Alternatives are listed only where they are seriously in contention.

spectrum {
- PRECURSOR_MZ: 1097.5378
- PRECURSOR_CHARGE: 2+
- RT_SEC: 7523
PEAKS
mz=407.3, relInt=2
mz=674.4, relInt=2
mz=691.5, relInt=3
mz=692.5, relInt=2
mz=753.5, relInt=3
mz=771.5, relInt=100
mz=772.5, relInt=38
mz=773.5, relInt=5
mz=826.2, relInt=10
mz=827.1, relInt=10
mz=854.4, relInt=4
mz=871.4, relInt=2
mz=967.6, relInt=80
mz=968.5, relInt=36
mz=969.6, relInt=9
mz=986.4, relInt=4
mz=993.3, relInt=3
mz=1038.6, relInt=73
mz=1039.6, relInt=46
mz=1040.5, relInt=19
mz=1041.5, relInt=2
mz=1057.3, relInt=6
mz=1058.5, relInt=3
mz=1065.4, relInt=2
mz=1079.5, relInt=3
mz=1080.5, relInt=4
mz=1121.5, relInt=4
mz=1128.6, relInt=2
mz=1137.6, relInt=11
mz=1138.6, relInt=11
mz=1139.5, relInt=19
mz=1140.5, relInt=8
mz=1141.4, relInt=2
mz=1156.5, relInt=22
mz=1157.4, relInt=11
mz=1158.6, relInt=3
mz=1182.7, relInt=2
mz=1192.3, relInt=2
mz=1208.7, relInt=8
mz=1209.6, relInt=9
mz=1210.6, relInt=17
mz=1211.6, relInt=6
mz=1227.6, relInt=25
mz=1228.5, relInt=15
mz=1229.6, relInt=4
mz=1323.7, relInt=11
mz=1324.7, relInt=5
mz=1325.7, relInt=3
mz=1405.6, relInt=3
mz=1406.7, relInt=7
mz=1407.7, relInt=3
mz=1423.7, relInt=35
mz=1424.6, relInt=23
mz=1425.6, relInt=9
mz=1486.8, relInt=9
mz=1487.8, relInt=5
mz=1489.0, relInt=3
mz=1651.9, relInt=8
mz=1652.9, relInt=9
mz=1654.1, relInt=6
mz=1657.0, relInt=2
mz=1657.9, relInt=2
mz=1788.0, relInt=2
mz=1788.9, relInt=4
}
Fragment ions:
mz,ion
674.4,y6
771.5,y7
967.6,y9
1038.6,y10
1137.6,y11
1208.7,y12
1323.7,y13
1486.8,y14
1657.0,y16
871.4,b7
986.4,b8
1156.5,b10
1227.6,b11
1423.7,b13
753.5,y7-H2O
854.4,b7-NH3
1138.6,b10-H2O
1139.5,b10-NH3
1209.6,b11-H2O
1210.6,b11-NH3
1405.6,b13-H2O
1406.7,b13-NH3
1128.6,a10
772.5,y7 M+1
968.5,y9 M+1
1039.6,y10 M+1
1140.5,b10-NH3 M+1
1157.4,b10 M+1
1211.6,b11-NH3 M+1
1228.5,b11 M+1
1407.7,b13-NH3 M+1
1424.6,b13 M+1
1487.8,y14 M+1
1657.9,y16 M+1
Peptide: YNEMGLYDAVAPVPPGIMTR - 99%
Elemental formula: C98H152N24O29S2 | Calculated monoisotopic mass: 2193.0598 Da | Cleavages seen: 9 of 19 | Measured neutral mass: 2193.061 Da | Order not fixed by the main ion series: Y1-M4, G5-L6, P12-V13, P15-R20

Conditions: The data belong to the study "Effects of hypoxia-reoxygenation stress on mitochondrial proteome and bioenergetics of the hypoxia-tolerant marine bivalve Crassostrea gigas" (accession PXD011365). This sample is of Magallana gigas origin. Sample conditions: material: gill mitochondria; extract: phosphoprotein-enriched mitochondrial proteins. The peptides result from digestion with trypsin. These are CID spectra. The fragment scans are low resolution (about ±0.5 m/z).